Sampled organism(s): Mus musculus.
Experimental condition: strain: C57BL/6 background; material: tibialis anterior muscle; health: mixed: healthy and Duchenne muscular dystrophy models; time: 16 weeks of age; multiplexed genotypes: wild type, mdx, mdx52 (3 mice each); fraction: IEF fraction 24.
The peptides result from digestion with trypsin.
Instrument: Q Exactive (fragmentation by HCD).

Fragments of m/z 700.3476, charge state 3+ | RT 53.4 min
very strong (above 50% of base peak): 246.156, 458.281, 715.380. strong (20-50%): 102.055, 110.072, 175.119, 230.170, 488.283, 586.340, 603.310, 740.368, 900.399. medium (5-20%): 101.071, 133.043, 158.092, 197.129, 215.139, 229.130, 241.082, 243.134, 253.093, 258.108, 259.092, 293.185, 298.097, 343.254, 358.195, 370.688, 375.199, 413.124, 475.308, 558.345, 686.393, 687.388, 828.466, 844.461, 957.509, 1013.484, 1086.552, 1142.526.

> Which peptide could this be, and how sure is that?
[TMT6plex]-K[Succinyl]QELEEIC[Carbamidomethyl]HDLEAR - strong

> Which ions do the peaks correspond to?
175.12 [y1]; 246.16 [y2]; 375.20 [y3]; 488.28 [y4]; 603.31 [y5]; 740.37 [y6]; 370.69 [y6 2+]; 900.40 [y7]; 1013.48 [y8]; 1142.53 [y9]; 458.28 [b1]; 586.34 [b2]; 715.38 [b3]; 358.20 [b3 2+]; 828.47 [b4]; 957.51 [b5]; 1086.55 [b6]; 158.09 [y1-NH3]; 229.13 [y2-NH3]; 558.35 [a2]; 687.39 [a3]; 215.14 [int. EL-CO]; 241.08 [int. EE-H2O]; 243.13 [int. EL]; 253.09 [int. HD]; 258.11 [int. QE]; 259.09 [int. EE]; 298.10 [int. C[Carbamidomethyl]H]; 413.12 [int. C[Carbamidomethyl]HD]; 101.07 [imm. Q]; 102.06 [imm. E]; 110.07 [imm. H]; 133.04 [imm. C(cam)]; 230.17 [cleaved tag]

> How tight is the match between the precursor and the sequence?
From the calculated m/z, 700.3474, an error of +0.3 ppm follows.

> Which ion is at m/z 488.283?
m/z: 488.283 | Ion: y4 | Description: the last 4 residues (LEAR), charge 1+

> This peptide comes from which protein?
Myosin-9 (Myh9, Q8VDD5), residues 910 to 923.

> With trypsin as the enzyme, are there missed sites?
No missed sites.